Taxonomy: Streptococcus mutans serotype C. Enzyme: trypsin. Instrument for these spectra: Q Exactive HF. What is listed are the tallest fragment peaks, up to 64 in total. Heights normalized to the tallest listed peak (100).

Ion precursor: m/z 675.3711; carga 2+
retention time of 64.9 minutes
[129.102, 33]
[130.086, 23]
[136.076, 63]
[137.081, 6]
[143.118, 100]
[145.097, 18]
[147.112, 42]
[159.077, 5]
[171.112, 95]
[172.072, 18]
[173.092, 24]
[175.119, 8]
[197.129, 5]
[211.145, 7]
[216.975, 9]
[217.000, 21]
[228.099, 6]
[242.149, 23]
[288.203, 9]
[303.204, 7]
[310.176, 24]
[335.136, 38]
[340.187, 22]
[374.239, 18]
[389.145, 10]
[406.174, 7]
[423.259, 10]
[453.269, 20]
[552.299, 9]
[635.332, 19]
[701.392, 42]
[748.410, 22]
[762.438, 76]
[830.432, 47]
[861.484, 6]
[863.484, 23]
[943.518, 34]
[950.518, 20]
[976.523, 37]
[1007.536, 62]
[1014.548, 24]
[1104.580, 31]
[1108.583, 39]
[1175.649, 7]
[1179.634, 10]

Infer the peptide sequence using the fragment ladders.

A precursor at m/z 675.3711 with charge 2+ means a neutral mass of 1348.728 Da.

The y-ion series, read from the C-terminus, with a start of 19.018 (water plus a proton):
y1 147.112: +128.094 = K
y2 310.176: +163.064 = Y
y3 423.259: +113.083 = L/I
y4 552.299: +129.040 = E
y6 762.438: +210.139 = a gap, perhaps L/I + P
y7 863.484: +101.046 = T
y8 950.518: +87.034 = S
y9 1007.536: +57.018 = G
y10 1108.583: +101.047 = T
Whole peptide (MH+) minus the last y ion: 241.15 = a gap, perhaps L/I + Q

From the N-terminus, the b series, with one proton (1.007) as its origin:
b2 171.112: +170.105 = a gap, perhaps A + V, or G + L/I
b3 242.149: +71.037 = A

These singly charged ions give only part of the sequence: [170.105]ATGST[210.139]ELYK. Leu and Ile weigh the same, so both are written L.

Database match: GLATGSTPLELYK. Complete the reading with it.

170.105 = GL (calculated 170.106)
210.139 = PL (calculated 210.137)
Its calculated mass is 1348.724 Da, and the precursor gives 1348.728.

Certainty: 99%
Identified fragments: 129.102 is y1-H2O | 130.086 is y1-NH3 | 136.076 is imm Y | 137.081 is imm Y iso1 | 143.118 is a2 | 145.097 is internal AT-CO | 147.112 is y1 | 159.077 is internal TG | 171.112 is b2 | 173.092 is internal AT | 211.145 is internal PL | 242.149 is b3 | 310.176 is y2 | 340.187 is internal PLE | 423.259 is y3 | 453.269 is internal PLEL | 552.299 is y4 | 762.438 is y6 | 863.484 is y7 | 950.518 is y8 | 1007.536 is y9 | 1108.583 is y10